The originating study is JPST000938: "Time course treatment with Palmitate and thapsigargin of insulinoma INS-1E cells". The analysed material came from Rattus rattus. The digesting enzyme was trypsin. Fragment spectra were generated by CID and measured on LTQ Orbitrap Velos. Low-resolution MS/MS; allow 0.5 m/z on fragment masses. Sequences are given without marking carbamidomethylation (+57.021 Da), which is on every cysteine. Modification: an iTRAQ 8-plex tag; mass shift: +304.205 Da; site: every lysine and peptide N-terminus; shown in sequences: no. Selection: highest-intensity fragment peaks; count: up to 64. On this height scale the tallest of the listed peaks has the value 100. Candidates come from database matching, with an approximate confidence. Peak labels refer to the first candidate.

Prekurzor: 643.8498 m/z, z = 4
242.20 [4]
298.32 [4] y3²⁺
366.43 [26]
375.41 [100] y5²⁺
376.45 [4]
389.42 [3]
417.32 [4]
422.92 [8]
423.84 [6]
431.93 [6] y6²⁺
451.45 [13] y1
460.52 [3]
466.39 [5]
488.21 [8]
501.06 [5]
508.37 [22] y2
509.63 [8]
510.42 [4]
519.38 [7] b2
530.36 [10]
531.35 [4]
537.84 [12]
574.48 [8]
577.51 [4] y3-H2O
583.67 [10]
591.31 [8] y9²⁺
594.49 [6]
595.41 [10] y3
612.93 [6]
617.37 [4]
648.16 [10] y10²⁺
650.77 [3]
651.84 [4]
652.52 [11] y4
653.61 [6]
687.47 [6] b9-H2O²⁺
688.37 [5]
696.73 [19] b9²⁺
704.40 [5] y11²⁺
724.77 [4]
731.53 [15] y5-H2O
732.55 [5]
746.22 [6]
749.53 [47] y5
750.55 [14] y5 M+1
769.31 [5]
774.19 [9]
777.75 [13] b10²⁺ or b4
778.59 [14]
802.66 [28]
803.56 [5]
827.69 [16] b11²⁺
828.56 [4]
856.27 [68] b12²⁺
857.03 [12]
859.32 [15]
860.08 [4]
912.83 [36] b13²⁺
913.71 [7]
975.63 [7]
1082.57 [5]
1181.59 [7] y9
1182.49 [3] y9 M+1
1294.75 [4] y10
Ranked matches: {"TIEECEVILM[Dioxidation]VGLPGSGK": "90%"}
Elemental formula: C97[13C]14H190N26[15N]2O36S2 | Mass error: -1.9 ppm | Matched intensity: 60% | Bonds covered: 11 of 17